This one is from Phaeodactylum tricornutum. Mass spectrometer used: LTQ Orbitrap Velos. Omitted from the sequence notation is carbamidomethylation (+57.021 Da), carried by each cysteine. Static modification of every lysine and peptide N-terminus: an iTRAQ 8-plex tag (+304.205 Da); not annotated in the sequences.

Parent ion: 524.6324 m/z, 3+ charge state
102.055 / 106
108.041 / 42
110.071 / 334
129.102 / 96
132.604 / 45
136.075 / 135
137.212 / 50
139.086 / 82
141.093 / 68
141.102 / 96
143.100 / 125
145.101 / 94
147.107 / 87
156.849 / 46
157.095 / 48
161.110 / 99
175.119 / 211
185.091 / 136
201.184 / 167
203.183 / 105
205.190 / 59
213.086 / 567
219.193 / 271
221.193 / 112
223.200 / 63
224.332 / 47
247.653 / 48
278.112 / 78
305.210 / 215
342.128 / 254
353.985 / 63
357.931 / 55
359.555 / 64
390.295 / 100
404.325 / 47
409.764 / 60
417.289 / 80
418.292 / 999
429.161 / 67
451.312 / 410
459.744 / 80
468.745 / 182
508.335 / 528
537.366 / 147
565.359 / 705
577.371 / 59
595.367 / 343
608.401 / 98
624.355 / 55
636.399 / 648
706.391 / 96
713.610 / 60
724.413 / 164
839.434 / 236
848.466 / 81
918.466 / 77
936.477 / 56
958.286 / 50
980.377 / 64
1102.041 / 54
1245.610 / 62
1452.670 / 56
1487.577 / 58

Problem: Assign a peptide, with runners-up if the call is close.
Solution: IFAPDESGK
How sure: 99%

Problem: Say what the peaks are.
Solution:
102.055	immonium E
185.091	PD-CO internal
213.086	PD internal
305.210	whole tag
342.128	PDE internal
390.295	a1
418.292	b1
429.161	PDES internal
451.312	y1
459.744	y6-H2O^2
468.745	y6^2
508.335	y2
537.366	a2
565.359	b2
595.367	y3
608.401	a3
636.399	b3
706.391	y4-H2O
724.413	y4
839.434	y5
848.466	b5
918.466	y6-H2O
936.477	y6

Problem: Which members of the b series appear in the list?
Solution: b1, b2, b3 and b5.

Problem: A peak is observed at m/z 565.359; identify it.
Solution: m/z 565.359 represents b2, namely the first 2 residues (IF), charge 1+.

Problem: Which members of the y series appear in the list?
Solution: y1, y2, y3, y4, y5 and y6.

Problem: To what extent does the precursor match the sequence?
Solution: Taking 524.6345 as the calculated m/z, the error equals -4.0 ppm.